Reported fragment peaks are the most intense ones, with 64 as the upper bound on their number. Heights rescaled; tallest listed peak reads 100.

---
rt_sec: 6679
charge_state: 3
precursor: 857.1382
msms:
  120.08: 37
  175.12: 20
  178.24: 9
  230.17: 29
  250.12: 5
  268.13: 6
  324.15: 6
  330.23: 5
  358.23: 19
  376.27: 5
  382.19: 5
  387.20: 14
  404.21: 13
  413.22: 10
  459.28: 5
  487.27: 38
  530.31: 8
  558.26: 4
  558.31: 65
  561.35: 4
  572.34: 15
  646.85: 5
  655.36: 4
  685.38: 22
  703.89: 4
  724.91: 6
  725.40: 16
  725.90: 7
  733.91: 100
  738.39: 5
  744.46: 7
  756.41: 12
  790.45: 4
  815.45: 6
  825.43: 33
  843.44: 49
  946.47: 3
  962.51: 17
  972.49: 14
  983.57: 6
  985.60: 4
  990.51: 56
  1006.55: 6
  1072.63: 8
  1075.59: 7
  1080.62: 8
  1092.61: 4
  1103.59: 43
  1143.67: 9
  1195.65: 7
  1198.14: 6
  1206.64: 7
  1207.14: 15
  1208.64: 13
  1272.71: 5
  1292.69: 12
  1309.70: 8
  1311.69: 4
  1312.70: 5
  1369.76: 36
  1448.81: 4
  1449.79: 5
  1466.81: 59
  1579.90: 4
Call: [TMT6plex]-QEAPTSFLPPEASQLK[TMT6plex]PDR (prob. 0.99)
Modifications: a TMT 6/10/11-plex tag on the N-terminus and a TMT 6/10/11-plex tag on K16
Elemental formula: C109[13C]8H187N27[15N]2O35
Calculated monoisotopic mass: 2568.3953 Da
Precursor error: -1.0 ppm
Share of listed intensity explained: 83%
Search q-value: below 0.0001
Protein: Uncharacterized protein (HNRNPUL1, A0ABI7XBA3)
Location: 147-165
Residues the ladder does not order: Q14-L15, P17-D18
Fragment assignments:
y11 2+: 733.91
b3: 558.31
y11: 1466.81
b7: 990.51
b6: 843.44
b8: 1103.59
b2: 487.27
Imm-F: 120.08
y10: 1369.76
b6-H2O: 825.43
intact tag: 230.17
y10 2+: 685.38
y1: 175.12
b1: 358.23
a7: 962.51
y11-NH3 2+: 725.40
y8 2+: 572.34
b7-H2O: 972.49
y3: 387.20
b5: 756.41
y8: 1143.67
a3: 530.31
y7: 1072.63
y4: 744.46
a8: 1075.59
internal PPE: 324.15
a6: 815.45
b18 2+: 1198.14
y16 2+: 1006.55
y11-H2O 2+: 724.91
b5-H2O: 738.39
a2: 459.28
a1: 330.23
y9: 1272.71
y11-NH3: 1449.79
y12 2+: 790.45
y12: 1579.90
y6: 985.60
b4: 655.36
y11-H2O: 1448.81

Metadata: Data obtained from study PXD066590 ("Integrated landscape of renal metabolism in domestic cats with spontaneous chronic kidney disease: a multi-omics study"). Origin (species): Felis catus. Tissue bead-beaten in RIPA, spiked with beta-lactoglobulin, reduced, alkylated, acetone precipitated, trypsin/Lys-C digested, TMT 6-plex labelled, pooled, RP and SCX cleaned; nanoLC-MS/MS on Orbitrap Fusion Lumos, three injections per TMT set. Experimental condition: material: kidney cortex. The peptides result from digestion with trypsin. The data come from Orbitrap Fusion Lumos.